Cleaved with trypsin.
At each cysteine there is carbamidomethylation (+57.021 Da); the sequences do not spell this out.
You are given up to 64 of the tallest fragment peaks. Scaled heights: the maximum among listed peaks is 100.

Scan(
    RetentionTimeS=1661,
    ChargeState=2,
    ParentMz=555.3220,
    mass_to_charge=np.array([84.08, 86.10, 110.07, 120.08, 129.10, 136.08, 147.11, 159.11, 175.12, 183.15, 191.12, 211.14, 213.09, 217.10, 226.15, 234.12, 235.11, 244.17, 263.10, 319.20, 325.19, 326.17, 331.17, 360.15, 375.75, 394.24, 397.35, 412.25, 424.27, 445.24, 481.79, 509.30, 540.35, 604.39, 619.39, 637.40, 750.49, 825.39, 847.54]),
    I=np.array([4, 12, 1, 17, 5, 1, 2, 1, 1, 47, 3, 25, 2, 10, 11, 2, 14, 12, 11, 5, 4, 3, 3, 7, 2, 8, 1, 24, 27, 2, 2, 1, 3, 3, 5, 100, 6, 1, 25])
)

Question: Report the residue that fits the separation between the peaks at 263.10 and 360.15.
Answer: The step is 97.05; proline (P) has residue mass 97.05 and matches it.

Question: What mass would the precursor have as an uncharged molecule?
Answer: 1108.629 Da. Working: subtract the proton mass 1.00728 from the m/z, then multiply by 2.

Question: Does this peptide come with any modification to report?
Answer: No reportable modification.

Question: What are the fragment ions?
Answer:
y1 +K: 147.11
y2 +P: 244.17
y4 +PA: 412.25
y5 +K: 540.35
y6 +P: 637.40
y6++: 319.20
y7 +L: 750.49
y7++: 375.75
y8 +P: 847.54
y8++: 424.27
y9++ +D: 481.79
b2 +FD: 263.10
b3 +P: 360.15
y1-H2O: 129.10
y2-H2O: 226.15
y4-H2O: 394.24
a2: 235.11
int(PL-CO): 183.15
int(PL): 211.14
int(DP): 213.09
int(DPL): 326.17
int(PLPKPA): 604.39
immonium K-NH3: 84.08
immonium L/I: 86.10
immonium F: 120.08

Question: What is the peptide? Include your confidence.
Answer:
- FDPLPKPAPK	near certain, 99%

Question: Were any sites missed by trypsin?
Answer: No missed sites.

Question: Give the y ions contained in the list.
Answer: y1, y2, y4, y5, y6, y7, y8 and y9.

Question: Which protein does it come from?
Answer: Clustered mitochondria protein homolog (CLU1, A0A8S8ZTN5), residues 172 to 181.

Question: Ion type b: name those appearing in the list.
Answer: b2 and b3.